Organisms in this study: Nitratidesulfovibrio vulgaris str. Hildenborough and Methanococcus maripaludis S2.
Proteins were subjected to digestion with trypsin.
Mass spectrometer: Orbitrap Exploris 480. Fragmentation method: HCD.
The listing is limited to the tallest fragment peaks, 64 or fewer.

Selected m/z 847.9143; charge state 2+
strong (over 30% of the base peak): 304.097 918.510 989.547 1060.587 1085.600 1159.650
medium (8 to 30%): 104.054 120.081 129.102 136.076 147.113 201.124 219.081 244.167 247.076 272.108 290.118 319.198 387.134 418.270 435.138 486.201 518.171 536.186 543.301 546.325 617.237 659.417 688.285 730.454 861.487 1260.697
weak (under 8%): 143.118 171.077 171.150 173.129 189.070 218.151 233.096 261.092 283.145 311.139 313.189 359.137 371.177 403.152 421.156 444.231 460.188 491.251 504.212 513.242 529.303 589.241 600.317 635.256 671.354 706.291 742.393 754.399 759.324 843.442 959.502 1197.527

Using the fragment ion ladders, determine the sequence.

A precursor at m/z 847.9143 with charge 2+ means a neutral mass of 1693.814 Da.

y ladder, starting at 19.018 for water plus a proton, read from the C-terminus:
y1 147.113: +128.095 = K
y2 218.151: +71.038 = A
y3 319.198: +101.047 = T
y4 418.270: +99.072 = V
y5 546.325: +128.055 = Q
y6 659.417: +113.092 = L/I
y7 730.454: +71.037 = A
y8 861.487: +131.033 = M
y9 918.510: +57.023 = G
y10 989.547: +71.037 = A
y11 1060.587: +71.040 = A
y12 1159.650: +99.063 = V
y13 1260.697: +101.047 = T
The whole peptide (MH+) lies 434.12 above the last y ion, matching an open gap

b series, read from the N-terminus, starting from a proton (1.007):
b2 247.076: +246.069 = a gap that may be D + M (this step gives no order)
b3 304.097: +57.021 = G
b4 435.138: +131.041 = M
b5 536.186: +101.048 = T
b6 635.256: +99.070 = V
b7 706.291: +71.035 = A

Partial sequence: [246.069 Da]GMTVAAGMALQVTAK. Any L could be I.

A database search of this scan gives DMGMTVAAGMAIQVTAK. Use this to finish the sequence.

246.069 = DM (calculated 246.067)
Total: 1693.820 Da calculated, 1693.814 Da from the precursor.

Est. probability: 90%
Peak identities: y1 +K = 147.113; y2 +A = 218.151; y3 +T = 319.198; y4 +V = 418.270; y5 +Q = 546.325; y6 +I = 659.417; y7 +A = 730.454; y8 +M = 861.487; y9 +G = 918.510; y10 +A = 989.547; y11 +A = 1060.587; y12 +V = 1159.650; y13 +T = 1260.697; b2 +DM = 247.076; b3 +G = 304.097; b4 +M = 435.138; b5 +T = 536.186; b6 +V = 635.256; b7 +A = 706.291; y1-H2O = 129.102; y2-NH3 = 201.124; y5-NH3 = 529.303; b5-H2O = 518.171; b6-H2O = 617.237; b7-H2O = 688.285; b8-H2O = 759.324; a2 = 219.081; int(MG) = 189.070; int(MT) = 233.096; int(GMT-H2O) = 272.108; int(GMT) = 290.118; int(AIQ) = 313.189; int(MGMT) = 421.156; int(MAIQ) = 444.231; imm(M) = 104.054